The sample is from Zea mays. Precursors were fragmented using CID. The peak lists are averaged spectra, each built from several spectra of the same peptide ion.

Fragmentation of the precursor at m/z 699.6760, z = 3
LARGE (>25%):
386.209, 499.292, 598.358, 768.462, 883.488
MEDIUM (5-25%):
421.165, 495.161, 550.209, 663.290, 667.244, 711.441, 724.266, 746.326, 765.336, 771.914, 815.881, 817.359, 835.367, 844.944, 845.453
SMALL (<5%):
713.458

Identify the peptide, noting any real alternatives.
- ASFDEITASEYDGLVIPGGR, 99%

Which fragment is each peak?
386.209 (y4+) | 421.165 (b4+) | 495.161 (internal-SEYD) | 499.292 (y5+) | 550.209 (b5+) | 598.358 (y6+) | 663.290 (b6+) | 711.441 (y7+) | 746.326 (b7-H2O+) | 768.462 (y8+) | 817.359 (b8-H2O+) | 835.367 (b8+) | 883.488 (y9+)

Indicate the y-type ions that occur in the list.
y4, y5, y6, y7, y8 and y9.

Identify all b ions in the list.
b4, b5, b6 and b8.

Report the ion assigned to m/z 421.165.
m/z 421.165 is identified as b4+, representing the first 4 residues (ASFD), charge 1+.